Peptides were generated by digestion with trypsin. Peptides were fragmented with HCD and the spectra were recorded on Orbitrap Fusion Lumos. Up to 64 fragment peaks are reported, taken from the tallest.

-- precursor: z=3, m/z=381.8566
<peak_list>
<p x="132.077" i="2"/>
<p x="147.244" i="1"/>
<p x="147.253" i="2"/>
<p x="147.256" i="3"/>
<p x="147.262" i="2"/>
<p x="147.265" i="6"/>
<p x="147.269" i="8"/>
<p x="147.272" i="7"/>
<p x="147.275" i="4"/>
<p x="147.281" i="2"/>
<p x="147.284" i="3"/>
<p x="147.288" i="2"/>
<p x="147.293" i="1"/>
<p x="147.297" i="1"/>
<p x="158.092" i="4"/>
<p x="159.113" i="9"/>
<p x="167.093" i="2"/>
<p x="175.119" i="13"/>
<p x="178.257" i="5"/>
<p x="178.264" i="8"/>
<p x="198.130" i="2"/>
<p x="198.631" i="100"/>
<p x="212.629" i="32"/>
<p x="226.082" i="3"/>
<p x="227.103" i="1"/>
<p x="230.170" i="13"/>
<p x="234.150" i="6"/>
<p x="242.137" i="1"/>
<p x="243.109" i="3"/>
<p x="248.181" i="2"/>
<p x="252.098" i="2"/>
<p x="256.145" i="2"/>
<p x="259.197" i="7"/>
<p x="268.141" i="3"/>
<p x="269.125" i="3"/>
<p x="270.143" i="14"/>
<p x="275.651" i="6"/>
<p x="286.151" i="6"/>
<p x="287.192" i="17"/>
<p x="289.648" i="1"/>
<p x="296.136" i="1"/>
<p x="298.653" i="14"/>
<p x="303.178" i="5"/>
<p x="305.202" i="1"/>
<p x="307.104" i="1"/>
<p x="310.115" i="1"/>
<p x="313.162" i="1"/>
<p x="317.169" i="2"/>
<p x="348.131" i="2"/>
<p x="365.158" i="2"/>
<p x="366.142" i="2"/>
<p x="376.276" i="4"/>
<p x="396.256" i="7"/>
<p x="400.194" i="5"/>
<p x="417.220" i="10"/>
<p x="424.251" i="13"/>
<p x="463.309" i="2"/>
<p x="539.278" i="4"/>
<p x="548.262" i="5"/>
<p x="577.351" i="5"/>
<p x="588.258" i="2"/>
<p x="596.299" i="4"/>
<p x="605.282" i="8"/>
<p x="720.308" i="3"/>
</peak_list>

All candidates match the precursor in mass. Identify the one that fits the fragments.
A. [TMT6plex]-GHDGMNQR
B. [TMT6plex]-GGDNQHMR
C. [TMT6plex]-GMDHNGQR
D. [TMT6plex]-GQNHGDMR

Best fit: A
b and y ions matched to peaks: 13 for A, 2 for B, 3 for C and 3 for D.

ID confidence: confident
Ion assignments:
212.629	b2++
287.192	b1+
270.143	b3++
298.653	b4++
424.251	b2+
230.170	tag ion
175.119	y1+
417.220	y3+
605.282	y5+
396.256	a2+
259.197	a1+
286.151	y2-NH3+
400.194	y3-NH3+
303.178	y2+
548.262	y4+
539.278	b3+
596.299	b4+
158.092	y1-NH3+
720.308	y6+
243.109	int NQ
588.258	y5-NH3+
310.115	int HDG
289.648	b4-H2O++